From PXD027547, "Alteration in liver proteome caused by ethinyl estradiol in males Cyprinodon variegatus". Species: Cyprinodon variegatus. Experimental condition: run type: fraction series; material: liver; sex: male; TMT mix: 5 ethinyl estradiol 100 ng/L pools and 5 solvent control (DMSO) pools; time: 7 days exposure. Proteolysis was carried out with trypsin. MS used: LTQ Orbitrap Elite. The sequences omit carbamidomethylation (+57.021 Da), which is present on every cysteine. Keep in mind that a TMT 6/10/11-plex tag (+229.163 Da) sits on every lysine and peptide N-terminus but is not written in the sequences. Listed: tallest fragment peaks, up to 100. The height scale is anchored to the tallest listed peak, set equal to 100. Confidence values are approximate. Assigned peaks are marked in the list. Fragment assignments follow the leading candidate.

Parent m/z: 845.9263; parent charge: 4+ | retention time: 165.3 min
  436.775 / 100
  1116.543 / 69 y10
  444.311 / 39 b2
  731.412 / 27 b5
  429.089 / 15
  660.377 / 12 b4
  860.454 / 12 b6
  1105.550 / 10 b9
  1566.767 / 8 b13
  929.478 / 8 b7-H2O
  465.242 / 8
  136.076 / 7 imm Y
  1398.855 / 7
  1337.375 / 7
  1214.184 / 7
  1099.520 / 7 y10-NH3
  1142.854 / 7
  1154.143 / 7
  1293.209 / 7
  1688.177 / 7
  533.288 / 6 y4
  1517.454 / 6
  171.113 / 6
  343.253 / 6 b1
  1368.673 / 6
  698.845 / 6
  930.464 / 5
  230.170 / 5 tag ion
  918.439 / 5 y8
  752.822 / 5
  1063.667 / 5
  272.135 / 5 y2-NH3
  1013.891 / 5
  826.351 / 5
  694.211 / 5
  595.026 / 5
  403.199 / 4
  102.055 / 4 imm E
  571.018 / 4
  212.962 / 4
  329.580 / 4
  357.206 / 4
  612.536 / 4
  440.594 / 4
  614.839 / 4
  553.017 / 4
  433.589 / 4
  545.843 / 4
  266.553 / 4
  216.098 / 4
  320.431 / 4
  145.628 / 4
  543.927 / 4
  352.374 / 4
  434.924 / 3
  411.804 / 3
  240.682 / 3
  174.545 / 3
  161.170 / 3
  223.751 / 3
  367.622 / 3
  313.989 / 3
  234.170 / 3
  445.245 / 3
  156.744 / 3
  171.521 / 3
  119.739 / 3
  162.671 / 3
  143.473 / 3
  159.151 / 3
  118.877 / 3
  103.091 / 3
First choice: LTESAESASQYAVSLQEQLPTGAQEMINR [90%]
Modifications: only the fixed ones
Calculated mass: 3379.6769 Da
Mass error: -0.2 ppm
Backbone bonds with an ion: 10 of 28
Species: Cyprinodon variegatus
Measured neutral mass: 3379.676 Da
Order taken from the database: E3-S4, S7-S9, Q10-V13, S14-L19, P20-T21, G22-E25, M26-R29